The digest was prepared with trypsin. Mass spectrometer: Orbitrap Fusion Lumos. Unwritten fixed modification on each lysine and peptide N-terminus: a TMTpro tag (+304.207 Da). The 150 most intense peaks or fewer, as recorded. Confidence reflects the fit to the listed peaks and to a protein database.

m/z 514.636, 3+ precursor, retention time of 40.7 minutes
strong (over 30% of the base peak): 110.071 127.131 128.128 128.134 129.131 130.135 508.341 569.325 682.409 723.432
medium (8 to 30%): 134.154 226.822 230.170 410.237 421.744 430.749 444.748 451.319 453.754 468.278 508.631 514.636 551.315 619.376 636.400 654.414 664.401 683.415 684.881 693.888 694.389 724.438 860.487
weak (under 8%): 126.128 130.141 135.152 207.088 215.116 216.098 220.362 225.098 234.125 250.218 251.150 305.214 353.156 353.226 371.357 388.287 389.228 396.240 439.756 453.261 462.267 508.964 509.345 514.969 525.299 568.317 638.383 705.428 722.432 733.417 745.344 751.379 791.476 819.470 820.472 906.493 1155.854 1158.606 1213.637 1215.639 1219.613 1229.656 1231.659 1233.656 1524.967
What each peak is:
ion	m/z
y1+ +K	451.319
y2+ +G	508.341
y3+ +Q	636.400
y4+ +S	723.432
y5+ +H	860.487
y5++	430.749
b1+ +Y	468.278
b2+ +T	569.325
b3+ +L	682.409
b4+ +H	819.470
b4++	410.237
b5+ +S	906.493
b5++	453.754
y3-NH3+	619.376
y4-H2O+	705.428
y5-H2O++	421.744
b2-H2O+	551.315
b3-H2O+	664.401
b5-H2O++	444.748
a3+	654.414
a4+	791.476
prec-H2O+++	508.631
prec+++	514.636
internal HS-H2O	207.088
internal SQ	216.098
internal HS	225.098
internal LH	251.150
internal HSQ	353.156
imm(H)	110.071
intact tag	305.214
reporter ion	126.128
reporter ion	127.131
reporter ion	128.128
reporter ion	128.134
reporter ion	129.131
reporter ion	130.135
reporter ion	130.141
reporter ion	134.154
reporter ion	135.152
prec-H2O+++ isotope	508.964
y2+ isotope	509.345
prec+++ isotope	514.969
b3+ isotope	683.415
y4+ isotope	724.438
b4+ isotope	820.472
Best hit: YTLHSQGK
ID confidence: high
PTMs: only the fixed ones; Monoisotopic mass: 1540.8859 Da; Cleavages seen: 7 of 7; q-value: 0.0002; Measured neutral mass: 1540.886 Da